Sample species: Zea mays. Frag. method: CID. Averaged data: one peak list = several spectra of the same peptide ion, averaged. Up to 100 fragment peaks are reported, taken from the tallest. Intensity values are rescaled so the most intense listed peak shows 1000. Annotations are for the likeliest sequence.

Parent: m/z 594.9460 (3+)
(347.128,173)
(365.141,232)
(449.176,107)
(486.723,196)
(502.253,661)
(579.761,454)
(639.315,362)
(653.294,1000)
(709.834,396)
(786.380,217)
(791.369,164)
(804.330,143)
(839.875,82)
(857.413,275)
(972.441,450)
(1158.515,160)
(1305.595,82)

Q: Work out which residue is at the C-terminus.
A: Residue: arginine (R).

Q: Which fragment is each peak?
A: 347.128 is b3-H2O | 365.141 is b3 | 449.176 is FWD internal | 486.723 is y8++ | 502.253 is y4 | 579.761 is y9++ | 639.315 is y5 | 653.294 is y10++ | 709.834 is y11++ | 786.380 is y6 | 791.369 is y12++ | 857.413 is y7 | 972.441 is y8 | 1158.515 is y9 | 1305.595 is y10

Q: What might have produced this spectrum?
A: NSYIFWDAFHPTER (secure)